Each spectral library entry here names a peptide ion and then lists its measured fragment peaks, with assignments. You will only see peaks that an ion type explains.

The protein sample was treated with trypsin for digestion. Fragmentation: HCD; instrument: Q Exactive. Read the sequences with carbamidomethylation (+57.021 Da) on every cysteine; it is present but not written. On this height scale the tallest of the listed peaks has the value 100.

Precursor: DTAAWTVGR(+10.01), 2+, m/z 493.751
(159.091 29) = immonium W
(167.118 7) = y1-H2O
(185.128 65) = y1
(189.088 62) = a2
(199.072 100) = b2-H2O
(217.082 28) = b2
(242.150 19) = y2
(270.108 64) = b3-H2O
(288.118 33) = b3
(341.216 16) = y3
(442.267 60) = y4
(628.348 83) = y5
(699.384 61) = y6
(770.419 45) = y7
Reliability: secure

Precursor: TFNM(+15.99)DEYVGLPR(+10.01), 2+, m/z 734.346
(102.056 24) = immonium E
(120.081 69) = immonium F
(136.076 100) = immonium Y
(185.128 19) = y1
(221.129 75) = a2
(249.124 13) = b2
(282.180 41) = y2
(452.289 36) = y4
(551.351 14) = y5
(714.413 16) = y6
(958.484 24) = y8
Reliability: secure